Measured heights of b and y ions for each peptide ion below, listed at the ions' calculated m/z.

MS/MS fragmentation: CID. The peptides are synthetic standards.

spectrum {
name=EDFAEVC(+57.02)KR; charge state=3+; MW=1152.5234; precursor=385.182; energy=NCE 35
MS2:
* 152.111 -> 1 <y2 2+>
* 175.119 -> 2 <y1>
* 232.126 -> 2 <y3 2+>
* 245.077 -> 1 <b2>
* 281.660 -> 33 <y4 2+>
* 303.214 -> 1 <y2>
* 346.181 -> 100 <y5 2+>
* 381.700 -> 2 <y6 2+>
* 392.145 -> 1 <b3>
* 455.234 -> 20 <y7 2+>
* 463.182 -> 3 <b4>
* 463.245 -> 3 <y3>
* 490.213 -> 1 <b8 2+>
* 512.748 -> 2 <y8 2+>
* 562.313 -> 7 <y4>
* 592.225 -> 1 <b5>
* 691.293 -> 1 <b6>
* 691.356 -> 1 <y5>
}

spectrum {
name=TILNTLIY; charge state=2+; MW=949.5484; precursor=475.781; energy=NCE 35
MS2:
* 182.081 -> 50 <y1>
* 215.139 -> 3 <b2>
* 295.165 -> 15 <y2>
* 328.223 -> 9 <b3>
* 408.249 -> 4 <y3>
* 442.266 -> 4 <b4>
* 509.297 -> 5 <y4>
* 543.314 -> 3 <b5>
* 623.340 -> 1 <y5>
* 656.398 -> 18 <b6>
* 736.424 -> 3 <y6>
* 769.482 -> 100 <b7>
}

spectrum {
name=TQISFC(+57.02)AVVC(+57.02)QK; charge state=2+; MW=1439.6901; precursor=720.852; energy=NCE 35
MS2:
* 230.114 -> 20 <b2>
* 275.171 -> 3 <y2>
* 343.198 -> 13 <b3>
* 352.692 -> 1 <y6 2+>
* 430.230 -> 5 <b4>
* 432.707 -> 1 <y7 2+>
* 435.202 -> 56 <y3>
* 506.241 -> 2 <y8 2+>
* 534.270 -> 58 <y4>
* 549.757 -> 11 <y9 2+>
* 577.298 -> 6 <b5>
* 606.299 -> 80 <y10 2+>
* 633.339 -> 17 <y5>
* 670.328 -> 2 <y11 2+>
* 704.376 -> 22 <y6>
* 737.329 -> 3 <b6>
* 808.366 -> 6 <b7>
* 864.407 -> 42 <y7>
* 907.434 -> 29 <b8>
* 1006.503 -> 33 <b9>
* 1011.475 -> 26 <y8>
* 1098.507 -> 100 <y9>
* 1166.533 -> 5 <b10>
* 1211.591 -> 67 <y10>
* 1294.592 -> 8 <b11>
* 1339.650 -> 1 <y11>
}